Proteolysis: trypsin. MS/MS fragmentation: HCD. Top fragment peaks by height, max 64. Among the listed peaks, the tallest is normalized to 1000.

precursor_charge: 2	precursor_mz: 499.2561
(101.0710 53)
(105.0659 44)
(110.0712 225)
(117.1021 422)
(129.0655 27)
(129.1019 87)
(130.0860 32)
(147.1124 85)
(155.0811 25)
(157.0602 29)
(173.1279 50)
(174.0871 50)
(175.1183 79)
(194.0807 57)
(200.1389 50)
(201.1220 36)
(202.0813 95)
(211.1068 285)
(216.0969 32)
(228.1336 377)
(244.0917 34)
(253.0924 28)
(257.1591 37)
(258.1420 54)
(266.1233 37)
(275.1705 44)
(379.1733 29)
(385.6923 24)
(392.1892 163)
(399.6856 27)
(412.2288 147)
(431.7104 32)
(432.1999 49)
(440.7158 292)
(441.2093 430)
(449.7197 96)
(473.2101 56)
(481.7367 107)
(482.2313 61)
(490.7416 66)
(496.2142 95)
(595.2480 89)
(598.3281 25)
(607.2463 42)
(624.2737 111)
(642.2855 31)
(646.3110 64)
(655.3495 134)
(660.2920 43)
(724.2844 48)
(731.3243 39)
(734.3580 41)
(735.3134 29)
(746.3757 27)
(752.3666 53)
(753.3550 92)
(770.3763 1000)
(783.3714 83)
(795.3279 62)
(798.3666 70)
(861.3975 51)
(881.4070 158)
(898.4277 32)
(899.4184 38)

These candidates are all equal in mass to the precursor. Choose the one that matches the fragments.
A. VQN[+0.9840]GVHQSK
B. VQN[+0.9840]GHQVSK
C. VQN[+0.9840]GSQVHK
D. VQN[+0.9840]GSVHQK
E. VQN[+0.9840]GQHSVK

Result: D, VQN[+0.9840]GSVHQK. b and y ions with a match: 8 for A, 8 for B, 8 for C, 10 for D and 8 for E.

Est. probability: 99%
Peak labels:
* 101.0710 = immonium Q
* 110.0712 = immonium H
* 129.1019 = y1-H2O
* 130.0860 = y1-NH3
* 147.1124 = y1
* 200.1389 = a2
* 211.1068 = b2-NH3
* 216.0969 = int(QN[+0.9840]-CO)
* 228.1336 = b2
* 244.0917 = int(QN[+0.9840])
* 257.1591 = y2-H2O
* 258.1420 = y2-NH3
* 266.1233 = int(HQ)
* 275.1705 = y2
* 385.6923 = y7(2+)
* 412.2288 = y3
* 440.7158 = y8-H2O(2+)
* 441.2093 = y8-NH3(2+)
* 449.7197 = y8(2+)
* 490.7416 = p-NH3(2+)
* 598.3281 = y5
* 655.3495 = y6
* 752.3666 = y7-H2O
* 753.3550 = y7-NH3
* 770.3763 = y7
* 881.4070 = y8-NH3
* 898.4277 = y8